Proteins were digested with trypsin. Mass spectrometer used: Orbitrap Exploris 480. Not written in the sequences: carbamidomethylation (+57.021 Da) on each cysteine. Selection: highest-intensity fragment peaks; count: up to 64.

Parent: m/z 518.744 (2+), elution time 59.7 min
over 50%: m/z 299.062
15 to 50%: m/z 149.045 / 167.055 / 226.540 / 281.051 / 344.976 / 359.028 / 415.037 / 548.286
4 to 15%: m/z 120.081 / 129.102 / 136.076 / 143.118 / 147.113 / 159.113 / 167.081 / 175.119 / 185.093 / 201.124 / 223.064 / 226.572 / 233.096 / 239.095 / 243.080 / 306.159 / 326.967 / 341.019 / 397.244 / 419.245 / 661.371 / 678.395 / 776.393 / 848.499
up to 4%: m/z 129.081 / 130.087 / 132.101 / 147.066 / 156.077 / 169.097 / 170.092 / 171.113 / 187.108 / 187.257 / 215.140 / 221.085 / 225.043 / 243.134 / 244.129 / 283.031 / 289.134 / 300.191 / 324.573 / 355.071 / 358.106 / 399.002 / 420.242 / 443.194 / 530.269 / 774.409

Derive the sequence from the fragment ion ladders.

The precursor's neutral mass is 1035.473 Da, given m/z 518.744 and charge 2+.

y ions in order from the C-terminus, measured from water plus a proton (19.018):
y1 175.119: +156.101 = R
y2 306.159: +131.040 = M
y3 419.245: +113.086 = L/I
y4 548.286: +129.041 = E
y5 661.371: +113.085 = L/I
y6 776.393: +115.022 = D
Going from the last y ion to the whole peptide (MH+): 260.09 = possibly E + M (order not shown)

That gives {260.09}DLELMR; these steps do not settle the rest. L is written for L/I.

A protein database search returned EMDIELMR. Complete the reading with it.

EM accounts for the 260.09 gap (calc. 260.083).
Its calculated mass is 1035.473 Da, and the precursor gives 1035.473.

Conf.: confident
Marked peaks: y4 = 548.286, y6 = 776.393, y1 = 175.119, y3 = 419.245, y5 = 661.371, a2 = 233.096, b2-H2O = 243.080, y2 = 306.159, b3-H2O = 358.106, y2-NH3 = 289.134, y4-H2O = 530.269